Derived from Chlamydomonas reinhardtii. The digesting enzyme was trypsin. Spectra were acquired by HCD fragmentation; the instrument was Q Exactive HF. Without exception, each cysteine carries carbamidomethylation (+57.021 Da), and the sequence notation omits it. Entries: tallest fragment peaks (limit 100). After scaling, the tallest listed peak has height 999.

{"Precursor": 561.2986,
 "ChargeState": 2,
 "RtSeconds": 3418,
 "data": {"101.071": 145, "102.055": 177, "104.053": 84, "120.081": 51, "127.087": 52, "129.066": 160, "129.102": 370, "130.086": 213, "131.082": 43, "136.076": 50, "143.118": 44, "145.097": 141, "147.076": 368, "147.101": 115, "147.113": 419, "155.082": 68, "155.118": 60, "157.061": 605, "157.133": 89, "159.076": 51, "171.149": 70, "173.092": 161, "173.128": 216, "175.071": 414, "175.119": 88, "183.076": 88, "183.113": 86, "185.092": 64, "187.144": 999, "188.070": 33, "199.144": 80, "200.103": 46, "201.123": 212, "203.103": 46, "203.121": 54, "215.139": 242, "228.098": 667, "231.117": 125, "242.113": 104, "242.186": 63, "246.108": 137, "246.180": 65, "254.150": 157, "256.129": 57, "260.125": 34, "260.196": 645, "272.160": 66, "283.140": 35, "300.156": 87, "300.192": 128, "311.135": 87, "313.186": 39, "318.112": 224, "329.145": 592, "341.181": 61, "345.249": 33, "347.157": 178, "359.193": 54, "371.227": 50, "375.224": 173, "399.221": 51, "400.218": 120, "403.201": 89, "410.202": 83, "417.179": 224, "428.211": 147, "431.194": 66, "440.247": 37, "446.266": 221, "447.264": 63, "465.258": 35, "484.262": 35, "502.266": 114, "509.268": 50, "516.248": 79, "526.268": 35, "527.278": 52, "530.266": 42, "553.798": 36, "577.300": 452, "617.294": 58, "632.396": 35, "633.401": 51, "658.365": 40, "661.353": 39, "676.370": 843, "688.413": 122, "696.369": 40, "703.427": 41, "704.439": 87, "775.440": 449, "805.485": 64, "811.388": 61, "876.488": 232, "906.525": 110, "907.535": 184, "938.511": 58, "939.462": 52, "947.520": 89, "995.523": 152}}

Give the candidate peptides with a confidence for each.
SSATVVMADIK (confidence 99%)

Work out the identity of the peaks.
104.053 is imm. M | 129.102 is y1-H2O+ | 130.086 is y1-NH3+ | 131.082 is int. SA-CO | 145.097 is int. AT-CO | 147.076 is a2+ | 147.113 is y1+ | 155.082 is int. AT-H2O | 157.061 is b2-H2O+ | 159.076 is int. SA | 171.149 is int. VV-CO | 173.092 is int. AT | 173.128 is int. TV-CO | 175.071 is b2+ | 183.113 is int. TV-H2O | 199.144 is int. VV | 201.123 is int. TV | 203.121 is int. VM-CO | 228.098 is b3-H2O+ | 231.117 is int. VM | 242.113 is int. SAT-H2O | 242.186 is y2-H2O+ | 246.108 is b3+ | 254.150 is int. ATV-H2O | 260.125 is int. SAT | 260.196 is y2+ | 272.160 is int. ATV | 300.156 is int. ADI | 300.192 is int. TVV | 318.112 is int. MAD | 329.145 is b4-H2O+ | 347.157 is b4+ | 359.193 is int. SATV | 371.227 is int. ATVV | 375.224 is y3+ | 417.179 is int. VMAD | 428.211 is b5-H2O+ | 431.194 is int. MADI | 465.258 is y9-H2O++ | 509.268 is y10-NH3++ | 527.278 is b6-H2O+ | 577.300 is y5+ | 658.365 is y6-H2O+ | 676.370 is y6+ | 775.440 is y7+ | 876.488 is y8+ | 947.520 is y9+

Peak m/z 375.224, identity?
The annotation at m/z 375.224 is y3+, which stands for the last 3 residues (DIK), charge 1+.

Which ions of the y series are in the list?
y1, y2, y3, y5, y6, y7, y8 and y9.

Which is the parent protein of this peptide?
FAS1 domain-containing protein (CHLRE_12g492600v5, A8JDR9), residues 438 to 448.

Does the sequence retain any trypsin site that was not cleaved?
None present.